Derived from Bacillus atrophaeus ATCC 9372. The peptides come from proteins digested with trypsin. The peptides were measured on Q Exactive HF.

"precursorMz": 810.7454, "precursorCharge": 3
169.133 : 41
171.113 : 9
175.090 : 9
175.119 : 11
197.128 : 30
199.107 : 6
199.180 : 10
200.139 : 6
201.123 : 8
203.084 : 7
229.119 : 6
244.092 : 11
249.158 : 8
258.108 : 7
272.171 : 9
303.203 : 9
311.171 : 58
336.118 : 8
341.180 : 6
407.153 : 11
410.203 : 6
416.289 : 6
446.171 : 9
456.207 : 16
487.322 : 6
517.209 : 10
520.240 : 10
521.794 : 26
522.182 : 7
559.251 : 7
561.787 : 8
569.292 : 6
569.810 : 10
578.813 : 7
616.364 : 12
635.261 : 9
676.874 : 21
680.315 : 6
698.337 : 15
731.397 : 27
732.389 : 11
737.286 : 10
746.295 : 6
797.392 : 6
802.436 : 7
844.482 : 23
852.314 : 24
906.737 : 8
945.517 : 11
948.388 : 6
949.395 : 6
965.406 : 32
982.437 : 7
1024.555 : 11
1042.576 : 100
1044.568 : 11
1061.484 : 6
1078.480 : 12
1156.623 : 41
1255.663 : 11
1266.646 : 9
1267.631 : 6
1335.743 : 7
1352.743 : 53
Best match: AMQDAGYDIIPVNPTIDEALGVK
P(correct): 99%
Mods: none
Elemental formula: C107H172N26O36S
Calculated monoisotopic mass: 2429.2148 Da
Mass error: -0.2 ppm
Bond coverage: 16 of 22
Protein: CoA-binding protein (BATR1942_07075, A0ABM5LWR8)
Protein positions: 38-60
Protein's organism: Bacillus atrophaeus
Ions assigned: 169.133 int PV-CO; 171.113 int LG; 175.090 a(2); 197.128 int PV; 199.107 int PT; 201.123 int DI-CO; 203.084 b(2); 229.119 int DI; 244.092 int QD; 303.203 y(3); 311.171 int PVN; 336.118 int GYD; 407.153 int DAGY; 416.289 y(4); 446.171 b(4); 487.322 y(5); 517.209 b(5); 521.794 y(10)^2; 569.810 y(11)-H2O^2; 578.813 y(11)^2; 616.364 y(6); 676.874 y(13)^2; 731.397 y(7); 737.286 b(7); 844.482 y(8); 852.314 b(8); 945.517 y(9); 948.388 b(9)-NH3; 949.395 b(9)-NH3 iso1; 965.406 b(9); 1024.555 y(10)-H2O; 1042.576 y(10); 1078.480 b(10); 1156.623 y(11); 1352.743 y(13)